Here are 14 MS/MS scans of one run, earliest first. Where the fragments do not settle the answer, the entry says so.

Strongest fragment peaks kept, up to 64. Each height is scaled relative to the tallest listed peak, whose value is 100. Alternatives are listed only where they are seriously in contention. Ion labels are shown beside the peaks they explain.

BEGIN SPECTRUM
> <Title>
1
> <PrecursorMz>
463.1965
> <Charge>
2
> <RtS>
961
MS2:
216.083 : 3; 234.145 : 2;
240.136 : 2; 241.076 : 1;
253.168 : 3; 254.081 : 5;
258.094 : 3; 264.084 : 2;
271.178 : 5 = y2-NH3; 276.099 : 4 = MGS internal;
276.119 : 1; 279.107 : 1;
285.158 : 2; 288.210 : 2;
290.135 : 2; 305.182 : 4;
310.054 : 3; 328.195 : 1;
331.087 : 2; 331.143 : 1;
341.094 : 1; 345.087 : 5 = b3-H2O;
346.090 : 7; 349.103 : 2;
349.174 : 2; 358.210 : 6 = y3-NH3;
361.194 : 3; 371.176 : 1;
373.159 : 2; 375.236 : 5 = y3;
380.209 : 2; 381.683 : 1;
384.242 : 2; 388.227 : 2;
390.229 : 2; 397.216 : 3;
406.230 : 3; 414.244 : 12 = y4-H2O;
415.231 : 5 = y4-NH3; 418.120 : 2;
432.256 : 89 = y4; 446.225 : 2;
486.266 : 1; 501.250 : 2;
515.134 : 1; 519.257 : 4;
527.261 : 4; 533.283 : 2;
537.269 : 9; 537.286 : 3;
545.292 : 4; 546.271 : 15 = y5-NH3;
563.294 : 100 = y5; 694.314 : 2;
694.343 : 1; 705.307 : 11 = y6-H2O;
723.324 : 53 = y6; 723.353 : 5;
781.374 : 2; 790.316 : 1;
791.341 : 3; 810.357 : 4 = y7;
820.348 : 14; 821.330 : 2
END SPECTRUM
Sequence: DSC(cam)MGSLR, 95%

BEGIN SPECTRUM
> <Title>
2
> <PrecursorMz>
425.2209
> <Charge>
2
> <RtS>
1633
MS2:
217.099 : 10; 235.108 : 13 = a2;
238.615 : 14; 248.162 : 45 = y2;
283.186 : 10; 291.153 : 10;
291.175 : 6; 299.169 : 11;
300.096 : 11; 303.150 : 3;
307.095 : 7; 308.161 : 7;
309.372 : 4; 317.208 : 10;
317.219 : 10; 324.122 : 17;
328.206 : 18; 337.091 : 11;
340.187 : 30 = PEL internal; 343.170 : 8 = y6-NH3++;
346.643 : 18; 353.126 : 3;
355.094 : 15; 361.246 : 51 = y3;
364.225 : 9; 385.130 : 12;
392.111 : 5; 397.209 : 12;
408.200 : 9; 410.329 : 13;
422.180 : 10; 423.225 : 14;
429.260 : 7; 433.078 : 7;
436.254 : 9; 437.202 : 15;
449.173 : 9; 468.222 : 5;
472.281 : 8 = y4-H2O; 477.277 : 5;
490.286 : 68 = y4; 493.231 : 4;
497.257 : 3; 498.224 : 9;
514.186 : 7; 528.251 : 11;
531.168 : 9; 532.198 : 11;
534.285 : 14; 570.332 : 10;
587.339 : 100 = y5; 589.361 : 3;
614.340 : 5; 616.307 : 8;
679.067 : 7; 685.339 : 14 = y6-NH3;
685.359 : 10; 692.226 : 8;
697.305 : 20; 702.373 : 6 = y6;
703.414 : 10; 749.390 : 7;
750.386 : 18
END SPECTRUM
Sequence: FDPELTK, 85%; or something else, 15%

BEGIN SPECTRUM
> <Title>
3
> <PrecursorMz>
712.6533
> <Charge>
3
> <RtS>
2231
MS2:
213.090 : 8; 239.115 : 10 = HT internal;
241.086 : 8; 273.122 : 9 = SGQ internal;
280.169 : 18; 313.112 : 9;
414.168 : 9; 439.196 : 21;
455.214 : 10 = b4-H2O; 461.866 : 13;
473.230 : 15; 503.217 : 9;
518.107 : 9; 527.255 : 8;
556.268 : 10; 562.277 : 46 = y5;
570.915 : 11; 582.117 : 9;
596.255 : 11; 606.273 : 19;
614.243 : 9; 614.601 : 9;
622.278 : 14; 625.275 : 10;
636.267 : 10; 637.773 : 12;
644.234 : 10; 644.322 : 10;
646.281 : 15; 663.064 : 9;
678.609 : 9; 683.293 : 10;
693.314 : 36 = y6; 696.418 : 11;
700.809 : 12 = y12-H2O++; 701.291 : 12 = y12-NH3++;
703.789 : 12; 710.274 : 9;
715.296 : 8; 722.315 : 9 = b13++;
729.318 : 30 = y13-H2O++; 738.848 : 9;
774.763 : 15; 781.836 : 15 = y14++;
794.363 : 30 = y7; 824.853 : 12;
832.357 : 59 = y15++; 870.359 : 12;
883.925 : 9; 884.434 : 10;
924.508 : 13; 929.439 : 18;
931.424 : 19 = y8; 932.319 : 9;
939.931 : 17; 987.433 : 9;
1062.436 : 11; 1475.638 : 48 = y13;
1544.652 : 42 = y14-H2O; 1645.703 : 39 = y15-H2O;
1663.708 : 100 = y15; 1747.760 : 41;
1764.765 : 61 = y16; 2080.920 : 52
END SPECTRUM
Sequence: EELTTSGQTEEHTMGC(cam)LGR, 90%

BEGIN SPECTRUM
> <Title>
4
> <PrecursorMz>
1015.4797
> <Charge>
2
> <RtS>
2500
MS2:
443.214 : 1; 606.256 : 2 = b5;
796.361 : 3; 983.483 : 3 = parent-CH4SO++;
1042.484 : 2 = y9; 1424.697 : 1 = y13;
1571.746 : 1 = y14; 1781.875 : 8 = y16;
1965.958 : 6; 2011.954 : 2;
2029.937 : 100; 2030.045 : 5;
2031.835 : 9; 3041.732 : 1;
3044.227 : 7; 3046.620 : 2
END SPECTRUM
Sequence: M(ox)TPIM(ox)PTAIDSNDEVVHK, 60%; or something else, 40%

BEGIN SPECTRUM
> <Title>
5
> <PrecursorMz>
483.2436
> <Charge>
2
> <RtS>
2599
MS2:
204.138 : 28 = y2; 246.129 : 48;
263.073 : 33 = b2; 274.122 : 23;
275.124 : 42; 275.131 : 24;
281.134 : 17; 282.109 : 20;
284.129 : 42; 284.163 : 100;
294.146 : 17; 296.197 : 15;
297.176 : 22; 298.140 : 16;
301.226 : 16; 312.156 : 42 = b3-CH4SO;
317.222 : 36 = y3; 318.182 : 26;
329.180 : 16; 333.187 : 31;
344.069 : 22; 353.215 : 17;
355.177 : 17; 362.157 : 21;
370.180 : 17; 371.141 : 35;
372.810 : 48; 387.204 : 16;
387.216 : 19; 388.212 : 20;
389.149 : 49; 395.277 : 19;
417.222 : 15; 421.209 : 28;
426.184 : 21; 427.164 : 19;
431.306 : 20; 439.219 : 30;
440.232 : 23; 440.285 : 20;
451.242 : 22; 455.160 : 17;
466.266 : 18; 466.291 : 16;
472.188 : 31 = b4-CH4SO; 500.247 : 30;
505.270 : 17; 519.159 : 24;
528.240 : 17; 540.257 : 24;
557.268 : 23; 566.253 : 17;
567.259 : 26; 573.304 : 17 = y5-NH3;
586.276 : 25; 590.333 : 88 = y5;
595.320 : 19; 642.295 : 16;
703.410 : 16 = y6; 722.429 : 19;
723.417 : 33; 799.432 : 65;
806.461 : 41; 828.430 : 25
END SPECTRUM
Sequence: M(ox)DLC(cam)LLGK, 90%

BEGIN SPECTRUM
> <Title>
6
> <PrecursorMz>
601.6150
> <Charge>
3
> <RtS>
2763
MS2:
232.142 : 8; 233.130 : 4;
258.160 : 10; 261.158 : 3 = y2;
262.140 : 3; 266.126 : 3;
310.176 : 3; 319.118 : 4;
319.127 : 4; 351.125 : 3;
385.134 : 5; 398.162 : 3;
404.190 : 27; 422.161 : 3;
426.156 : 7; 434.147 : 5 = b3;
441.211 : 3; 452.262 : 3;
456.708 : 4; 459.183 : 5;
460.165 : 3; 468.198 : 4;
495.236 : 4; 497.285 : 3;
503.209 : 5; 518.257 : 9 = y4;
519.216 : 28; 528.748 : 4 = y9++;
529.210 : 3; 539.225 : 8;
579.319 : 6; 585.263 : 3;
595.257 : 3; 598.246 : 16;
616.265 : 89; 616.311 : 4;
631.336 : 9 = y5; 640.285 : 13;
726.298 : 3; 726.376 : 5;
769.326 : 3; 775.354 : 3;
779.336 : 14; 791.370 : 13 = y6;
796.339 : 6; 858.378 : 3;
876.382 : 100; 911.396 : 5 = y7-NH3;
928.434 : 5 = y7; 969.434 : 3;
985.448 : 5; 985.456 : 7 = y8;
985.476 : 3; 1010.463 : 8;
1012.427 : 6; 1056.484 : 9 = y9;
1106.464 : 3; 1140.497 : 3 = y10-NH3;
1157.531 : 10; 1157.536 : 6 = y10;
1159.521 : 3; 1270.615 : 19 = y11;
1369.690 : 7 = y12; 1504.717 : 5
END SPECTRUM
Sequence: SC(cam)WVLTAGHC(cam)IEQNK, 99%

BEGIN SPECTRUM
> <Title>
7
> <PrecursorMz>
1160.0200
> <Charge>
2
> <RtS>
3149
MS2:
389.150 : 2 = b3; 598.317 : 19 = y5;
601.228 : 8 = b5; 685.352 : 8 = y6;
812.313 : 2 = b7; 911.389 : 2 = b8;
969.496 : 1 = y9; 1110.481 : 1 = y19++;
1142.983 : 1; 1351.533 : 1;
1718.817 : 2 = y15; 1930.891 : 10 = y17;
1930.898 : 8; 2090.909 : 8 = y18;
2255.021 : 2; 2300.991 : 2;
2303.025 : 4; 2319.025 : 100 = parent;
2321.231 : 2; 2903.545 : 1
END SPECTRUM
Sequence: VEC(cam)PDPNVM(ox)EYGNISPPQEK, 90%

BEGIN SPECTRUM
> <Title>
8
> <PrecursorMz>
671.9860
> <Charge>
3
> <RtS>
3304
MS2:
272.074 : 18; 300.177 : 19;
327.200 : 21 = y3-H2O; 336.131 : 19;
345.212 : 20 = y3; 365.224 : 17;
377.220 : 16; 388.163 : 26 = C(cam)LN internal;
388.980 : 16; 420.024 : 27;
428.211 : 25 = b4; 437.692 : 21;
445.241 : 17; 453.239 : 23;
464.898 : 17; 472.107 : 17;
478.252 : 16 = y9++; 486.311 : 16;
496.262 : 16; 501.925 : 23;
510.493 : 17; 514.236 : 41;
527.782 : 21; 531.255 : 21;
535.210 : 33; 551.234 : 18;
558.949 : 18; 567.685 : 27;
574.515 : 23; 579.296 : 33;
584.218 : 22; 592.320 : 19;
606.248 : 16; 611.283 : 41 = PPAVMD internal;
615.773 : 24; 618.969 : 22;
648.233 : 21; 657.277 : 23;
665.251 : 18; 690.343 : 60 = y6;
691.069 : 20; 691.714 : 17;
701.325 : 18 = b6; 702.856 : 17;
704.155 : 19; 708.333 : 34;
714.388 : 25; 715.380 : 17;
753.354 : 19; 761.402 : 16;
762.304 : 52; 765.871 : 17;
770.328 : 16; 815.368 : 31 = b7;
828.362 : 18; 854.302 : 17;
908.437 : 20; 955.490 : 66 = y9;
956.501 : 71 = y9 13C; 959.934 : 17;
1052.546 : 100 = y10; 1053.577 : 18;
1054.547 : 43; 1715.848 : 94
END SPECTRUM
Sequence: AQVEC(cam)LNM(ox)PPPAVMDPTK, 90%

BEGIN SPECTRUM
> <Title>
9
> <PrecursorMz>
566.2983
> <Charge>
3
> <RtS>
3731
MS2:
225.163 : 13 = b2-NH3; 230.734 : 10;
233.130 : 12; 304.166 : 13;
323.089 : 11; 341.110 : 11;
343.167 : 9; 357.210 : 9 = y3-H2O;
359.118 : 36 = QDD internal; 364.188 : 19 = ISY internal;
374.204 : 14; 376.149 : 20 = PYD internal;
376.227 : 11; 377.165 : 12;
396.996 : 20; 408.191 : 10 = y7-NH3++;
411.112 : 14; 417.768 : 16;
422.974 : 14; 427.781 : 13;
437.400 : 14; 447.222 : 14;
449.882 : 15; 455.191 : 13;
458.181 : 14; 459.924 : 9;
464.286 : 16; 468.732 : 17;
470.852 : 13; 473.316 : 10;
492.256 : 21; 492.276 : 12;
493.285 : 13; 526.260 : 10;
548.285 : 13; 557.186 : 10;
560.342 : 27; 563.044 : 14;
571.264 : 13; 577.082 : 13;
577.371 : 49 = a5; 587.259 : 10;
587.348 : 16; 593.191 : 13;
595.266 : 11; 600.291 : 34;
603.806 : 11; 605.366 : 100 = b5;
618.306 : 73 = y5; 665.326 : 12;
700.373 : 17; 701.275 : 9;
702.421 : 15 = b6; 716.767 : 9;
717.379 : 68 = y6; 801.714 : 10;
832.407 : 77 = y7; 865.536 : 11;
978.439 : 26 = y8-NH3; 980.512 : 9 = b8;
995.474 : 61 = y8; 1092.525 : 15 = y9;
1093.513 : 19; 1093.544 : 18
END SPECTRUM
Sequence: KISYIPYDVQDDLK, 90%

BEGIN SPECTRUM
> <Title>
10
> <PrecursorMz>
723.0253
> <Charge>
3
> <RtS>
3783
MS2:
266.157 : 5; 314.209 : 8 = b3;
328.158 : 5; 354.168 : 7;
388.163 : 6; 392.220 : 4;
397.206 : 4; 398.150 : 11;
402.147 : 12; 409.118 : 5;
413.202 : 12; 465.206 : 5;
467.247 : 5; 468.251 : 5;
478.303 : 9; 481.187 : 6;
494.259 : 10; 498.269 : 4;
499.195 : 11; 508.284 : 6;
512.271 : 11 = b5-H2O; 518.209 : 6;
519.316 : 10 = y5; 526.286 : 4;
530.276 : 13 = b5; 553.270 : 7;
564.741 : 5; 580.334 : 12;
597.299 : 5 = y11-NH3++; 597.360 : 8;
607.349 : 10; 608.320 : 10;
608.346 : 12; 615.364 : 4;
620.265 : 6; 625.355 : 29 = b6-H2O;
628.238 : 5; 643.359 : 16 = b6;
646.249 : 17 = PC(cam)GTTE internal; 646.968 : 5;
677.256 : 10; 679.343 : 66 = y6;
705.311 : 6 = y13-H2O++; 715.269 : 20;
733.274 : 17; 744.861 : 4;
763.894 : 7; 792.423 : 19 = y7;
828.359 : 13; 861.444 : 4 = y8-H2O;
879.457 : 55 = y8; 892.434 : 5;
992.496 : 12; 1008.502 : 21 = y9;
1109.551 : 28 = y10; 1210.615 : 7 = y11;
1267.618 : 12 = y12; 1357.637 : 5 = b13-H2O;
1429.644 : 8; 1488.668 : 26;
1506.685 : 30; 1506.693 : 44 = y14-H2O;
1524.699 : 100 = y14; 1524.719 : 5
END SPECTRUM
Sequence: VLTESIPC(cam)GTTESIC(cam)STAIK, 99%

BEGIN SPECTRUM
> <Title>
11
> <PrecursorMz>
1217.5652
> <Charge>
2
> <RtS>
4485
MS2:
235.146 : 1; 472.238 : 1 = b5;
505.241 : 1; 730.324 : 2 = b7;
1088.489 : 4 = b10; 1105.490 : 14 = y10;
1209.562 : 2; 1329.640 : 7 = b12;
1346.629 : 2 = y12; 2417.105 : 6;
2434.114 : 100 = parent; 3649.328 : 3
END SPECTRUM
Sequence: GEALTEEMNIQLPENM(ox)IDGSAR, 60%; or something else, 40%

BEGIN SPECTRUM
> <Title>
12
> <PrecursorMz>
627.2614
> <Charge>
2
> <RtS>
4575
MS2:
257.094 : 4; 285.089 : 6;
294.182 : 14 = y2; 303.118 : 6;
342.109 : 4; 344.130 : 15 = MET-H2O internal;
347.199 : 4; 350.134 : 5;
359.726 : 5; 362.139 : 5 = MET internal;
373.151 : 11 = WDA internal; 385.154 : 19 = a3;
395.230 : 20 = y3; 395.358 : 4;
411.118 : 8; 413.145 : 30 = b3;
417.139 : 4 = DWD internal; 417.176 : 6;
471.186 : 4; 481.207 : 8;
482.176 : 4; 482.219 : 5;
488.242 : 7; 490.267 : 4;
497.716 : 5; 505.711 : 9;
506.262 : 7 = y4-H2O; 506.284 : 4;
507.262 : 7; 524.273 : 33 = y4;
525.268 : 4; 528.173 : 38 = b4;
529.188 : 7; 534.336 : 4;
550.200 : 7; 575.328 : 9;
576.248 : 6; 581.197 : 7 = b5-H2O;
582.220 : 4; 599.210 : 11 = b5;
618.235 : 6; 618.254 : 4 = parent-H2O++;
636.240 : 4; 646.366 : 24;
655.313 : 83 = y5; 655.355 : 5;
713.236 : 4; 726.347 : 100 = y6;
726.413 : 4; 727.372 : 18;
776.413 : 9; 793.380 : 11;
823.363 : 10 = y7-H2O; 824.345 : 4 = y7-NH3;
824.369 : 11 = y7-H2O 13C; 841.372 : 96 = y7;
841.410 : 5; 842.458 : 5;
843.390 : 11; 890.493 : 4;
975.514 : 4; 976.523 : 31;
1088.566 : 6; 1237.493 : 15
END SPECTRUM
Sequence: (pyro)-QDWDAMETFK, 99%

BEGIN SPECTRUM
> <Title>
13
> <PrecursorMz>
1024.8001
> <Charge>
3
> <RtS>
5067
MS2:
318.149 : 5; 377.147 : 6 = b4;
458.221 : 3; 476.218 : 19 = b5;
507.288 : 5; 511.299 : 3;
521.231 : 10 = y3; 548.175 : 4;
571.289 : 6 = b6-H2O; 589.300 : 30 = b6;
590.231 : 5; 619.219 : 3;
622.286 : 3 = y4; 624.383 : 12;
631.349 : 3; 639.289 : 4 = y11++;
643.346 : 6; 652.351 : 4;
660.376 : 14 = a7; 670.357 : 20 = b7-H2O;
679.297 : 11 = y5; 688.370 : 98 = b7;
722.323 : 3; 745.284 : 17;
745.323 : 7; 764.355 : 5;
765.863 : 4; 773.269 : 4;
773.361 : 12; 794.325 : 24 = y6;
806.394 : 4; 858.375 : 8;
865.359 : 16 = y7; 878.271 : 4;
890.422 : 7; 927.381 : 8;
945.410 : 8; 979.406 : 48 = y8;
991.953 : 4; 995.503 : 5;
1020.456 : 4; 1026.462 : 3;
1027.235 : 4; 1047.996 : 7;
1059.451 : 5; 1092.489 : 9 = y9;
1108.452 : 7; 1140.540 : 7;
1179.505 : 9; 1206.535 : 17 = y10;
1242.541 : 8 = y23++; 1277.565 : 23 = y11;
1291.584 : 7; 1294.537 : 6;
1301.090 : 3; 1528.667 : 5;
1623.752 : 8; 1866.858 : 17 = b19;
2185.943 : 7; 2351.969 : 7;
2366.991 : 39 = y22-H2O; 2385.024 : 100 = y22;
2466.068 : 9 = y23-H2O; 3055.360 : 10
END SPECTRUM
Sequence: M(ox)GTAVLVPTAGGDMDLSYANLNADGTC(cam)WR, 90%

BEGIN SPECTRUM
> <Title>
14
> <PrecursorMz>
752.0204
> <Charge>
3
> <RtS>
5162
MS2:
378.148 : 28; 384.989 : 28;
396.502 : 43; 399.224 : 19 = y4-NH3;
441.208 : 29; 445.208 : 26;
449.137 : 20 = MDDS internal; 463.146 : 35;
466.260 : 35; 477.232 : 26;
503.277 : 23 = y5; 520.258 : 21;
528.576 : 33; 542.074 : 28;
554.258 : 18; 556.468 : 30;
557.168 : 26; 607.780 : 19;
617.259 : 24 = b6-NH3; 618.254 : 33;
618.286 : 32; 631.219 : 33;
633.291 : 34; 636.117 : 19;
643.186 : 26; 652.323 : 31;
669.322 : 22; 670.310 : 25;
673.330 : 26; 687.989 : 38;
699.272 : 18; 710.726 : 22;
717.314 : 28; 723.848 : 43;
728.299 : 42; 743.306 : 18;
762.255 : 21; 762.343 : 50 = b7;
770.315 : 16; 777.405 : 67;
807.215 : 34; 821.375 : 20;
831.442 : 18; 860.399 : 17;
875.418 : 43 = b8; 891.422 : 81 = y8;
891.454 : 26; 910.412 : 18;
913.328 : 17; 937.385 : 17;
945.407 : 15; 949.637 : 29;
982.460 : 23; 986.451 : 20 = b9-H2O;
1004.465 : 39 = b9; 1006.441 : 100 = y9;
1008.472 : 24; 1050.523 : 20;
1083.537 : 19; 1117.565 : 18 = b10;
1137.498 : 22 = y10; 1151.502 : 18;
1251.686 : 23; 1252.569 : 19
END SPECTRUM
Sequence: GSLNDFQIELMDDSWSTPAK, 90%

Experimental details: Cleavage enzyme: trypsin. Spectrometer: timsTOF Pro.